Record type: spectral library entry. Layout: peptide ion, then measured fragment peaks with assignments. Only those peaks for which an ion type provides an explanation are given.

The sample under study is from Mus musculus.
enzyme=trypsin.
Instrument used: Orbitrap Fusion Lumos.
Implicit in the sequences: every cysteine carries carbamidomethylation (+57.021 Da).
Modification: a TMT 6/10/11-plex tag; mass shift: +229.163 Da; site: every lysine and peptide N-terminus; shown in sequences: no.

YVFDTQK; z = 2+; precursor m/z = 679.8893
136.076 97 imm(Y)
230.170 999 tag ion
365.238 141 a1
376.275 293 y1
393.233 290 b1
464.307 77 a2
492.301 160 b2
504.333 71 y2
605.382 275 y3
639.370 67 b3
720.410 103 y4
754.397 304 b4
849.468 58 y5-H2O
855.444 63 b5
867.477 166 y5
966.545 118 y6
983.504 55 b6
Match probability: 99%